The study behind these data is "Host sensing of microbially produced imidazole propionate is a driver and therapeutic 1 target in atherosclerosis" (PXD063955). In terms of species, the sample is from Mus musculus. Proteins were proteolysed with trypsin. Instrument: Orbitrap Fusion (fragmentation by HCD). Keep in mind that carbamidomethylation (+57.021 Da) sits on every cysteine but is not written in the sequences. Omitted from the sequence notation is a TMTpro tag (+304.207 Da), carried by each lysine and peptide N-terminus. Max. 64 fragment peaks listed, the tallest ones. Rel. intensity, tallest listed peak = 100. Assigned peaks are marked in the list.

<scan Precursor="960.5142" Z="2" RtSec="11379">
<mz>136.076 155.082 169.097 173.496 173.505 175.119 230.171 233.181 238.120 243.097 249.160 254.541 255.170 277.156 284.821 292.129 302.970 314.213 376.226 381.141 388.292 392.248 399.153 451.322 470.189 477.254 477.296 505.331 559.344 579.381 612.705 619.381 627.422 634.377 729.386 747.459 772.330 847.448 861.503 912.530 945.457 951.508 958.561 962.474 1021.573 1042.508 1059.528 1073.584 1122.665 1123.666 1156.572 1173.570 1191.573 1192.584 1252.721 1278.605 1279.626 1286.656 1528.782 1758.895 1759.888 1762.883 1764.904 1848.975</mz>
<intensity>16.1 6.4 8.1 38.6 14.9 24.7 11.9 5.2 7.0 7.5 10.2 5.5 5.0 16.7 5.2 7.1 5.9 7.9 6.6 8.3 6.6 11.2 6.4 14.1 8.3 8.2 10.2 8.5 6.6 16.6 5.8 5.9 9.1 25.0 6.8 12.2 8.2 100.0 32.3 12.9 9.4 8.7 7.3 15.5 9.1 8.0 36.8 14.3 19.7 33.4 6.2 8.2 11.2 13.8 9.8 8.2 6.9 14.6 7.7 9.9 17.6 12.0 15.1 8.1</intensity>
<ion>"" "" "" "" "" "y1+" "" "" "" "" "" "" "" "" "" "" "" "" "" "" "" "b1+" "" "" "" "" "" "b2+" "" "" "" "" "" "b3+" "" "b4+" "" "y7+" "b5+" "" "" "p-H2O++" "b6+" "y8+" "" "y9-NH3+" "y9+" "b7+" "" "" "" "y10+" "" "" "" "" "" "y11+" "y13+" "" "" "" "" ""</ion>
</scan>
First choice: SLELNPN(+0.98)NCTALLR
Confidence: 0.99
Modifications: deamidation on N7
Formula: C75[13C]7H139N21[15N]2O27S
Monoisotopic mass: 1919.0107 Da
Bond coverage: 8 of 13
Taxon: Mus musculus
Order taken from the database: N8-L13